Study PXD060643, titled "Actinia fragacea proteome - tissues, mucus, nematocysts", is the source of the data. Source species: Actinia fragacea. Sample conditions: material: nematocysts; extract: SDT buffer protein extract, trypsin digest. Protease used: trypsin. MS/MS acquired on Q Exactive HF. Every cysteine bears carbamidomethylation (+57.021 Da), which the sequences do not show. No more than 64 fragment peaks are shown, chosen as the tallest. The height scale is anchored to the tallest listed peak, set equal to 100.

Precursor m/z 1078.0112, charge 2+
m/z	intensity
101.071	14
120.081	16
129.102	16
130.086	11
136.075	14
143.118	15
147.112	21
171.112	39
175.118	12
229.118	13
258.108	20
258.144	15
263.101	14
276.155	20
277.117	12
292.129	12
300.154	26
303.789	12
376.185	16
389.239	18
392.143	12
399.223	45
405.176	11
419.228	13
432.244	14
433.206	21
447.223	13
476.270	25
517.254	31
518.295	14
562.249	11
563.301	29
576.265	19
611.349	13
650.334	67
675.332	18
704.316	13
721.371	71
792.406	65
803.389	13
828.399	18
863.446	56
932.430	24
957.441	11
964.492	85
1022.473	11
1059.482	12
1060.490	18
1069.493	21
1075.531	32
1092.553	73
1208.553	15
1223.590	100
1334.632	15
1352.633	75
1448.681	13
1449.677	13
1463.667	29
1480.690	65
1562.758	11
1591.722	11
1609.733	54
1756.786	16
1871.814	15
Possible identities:
  VALDFEQEMQTAAASSSLEK: near certain
Mods: none
Molecular formula: C91H147N23O35S
Calculated mass: 2154.0151 Da
Backbone bonds with an ion: 18 of 19
Neutral mass: 2154.008 Da
Specificity: one end was not made by the enzyme
Stretches of unproven order: V1-A2
Explained peaks: {"imm(Q)": 101.071, "imm(F)": 120.081, "y1-H2O": 129.102, "y1-NH3": 130.086, "a2": 143.118, "y1": 147.112, "b2": 171.112, "LD internal": 229.118, "EQ internal": 258.108, "y2-H2O": 258.144, "DF internal": 263.101, "y2": 276.155, "FE internal": 277.117, "ALD internal": 300.154, "LDF internal": 376.185, "y3": 389.239, "DFE internal": 392.143, "b4": 399.223, "FEQ internal": 405.176, "ALDF internal": 447.223, "y4": 476.270, "y5": 563.301, "y6": 650.334, "b6": 675.332, "y7": 721.371, "y8": 792.406, "b7": 803.389, "y9": 863.446, "b8": 932.430, "y10": 964.492, "p-NH3²⁺": 1069.493, "y11-NH3": 1075.531, "y11": 1092.553, "y12": 1223.590, "y13-H2O": 1334.632, "y13": 1352.633, "y14-NH3": 1463.667, "y14": 1480.690, "y15-H2O": 1591.722, "y15": 1609.733, "y16": 1756.786, "y17": 1871.814}